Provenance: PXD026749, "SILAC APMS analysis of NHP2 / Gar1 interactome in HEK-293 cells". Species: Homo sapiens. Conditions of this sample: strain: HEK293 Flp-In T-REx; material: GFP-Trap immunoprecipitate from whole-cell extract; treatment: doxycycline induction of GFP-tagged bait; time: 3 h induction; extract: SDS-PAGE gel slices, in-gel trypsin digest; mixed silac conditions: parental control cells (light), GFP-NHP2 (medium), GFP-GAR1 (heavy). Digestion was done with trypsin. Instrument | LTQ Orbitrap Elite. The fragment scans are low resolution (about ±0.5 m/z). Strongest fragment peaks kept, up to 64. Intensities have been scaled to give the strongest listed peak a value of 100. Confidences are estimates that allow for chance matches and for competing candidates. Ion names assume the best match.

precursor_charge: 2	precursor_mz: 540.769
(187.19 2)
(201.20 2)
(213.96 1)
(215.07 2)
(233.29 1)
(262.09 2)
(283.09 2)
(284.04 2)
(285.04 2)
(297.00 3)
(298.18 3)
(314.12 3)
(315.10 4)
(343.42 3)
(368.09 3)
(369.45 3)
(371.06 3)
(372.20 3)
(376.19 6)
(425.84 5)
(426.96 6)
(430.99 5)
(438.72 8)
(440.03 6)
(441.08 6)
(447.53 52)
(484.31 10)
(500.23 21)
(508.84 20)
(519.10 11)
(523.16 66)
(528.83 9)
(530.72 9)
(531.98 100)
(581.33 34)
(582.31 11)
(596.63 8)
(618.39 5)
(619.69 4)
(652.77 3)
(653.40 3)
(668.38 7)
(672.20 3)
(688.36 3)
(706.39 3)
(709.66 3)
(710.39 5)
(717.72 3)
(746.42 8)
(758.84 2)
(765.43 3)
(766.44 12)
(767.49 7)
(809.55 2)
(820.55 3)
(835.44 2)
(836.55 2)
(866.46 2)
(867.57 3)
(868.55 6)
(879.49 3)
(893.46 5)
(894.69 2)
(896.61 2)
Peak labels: 314.12 y(2) +ER[+10.0083], 484.31 y(4) +GL, 581.33 y(5) +P, 766.44 y(7) +GQ, 447.53 y(8)^2+ +Q, 187.19 b(2) +DA, 315.10 b(3) +Q, 372.20 b(4) +G, 500.23 b(5) +Q, 438.72 y(8)-18^2+, 879.49 b(9)-17, 531.98 precursor-18^2+, 582.31 y(5) 13C
Proposed sequence: DAQGQPGLER[+10.0083], 0.99
Formula: C37[13C]6H71N11[15N]4O17; Matched intensity: 48%; Bond coverage: 6 of 9; Source protein: Protein transport protein Sec16A (SEC16A, O15027); Taxon: Homo sapiens; Residues the ladder does not order: D1-A2, G7-L8, E9-R10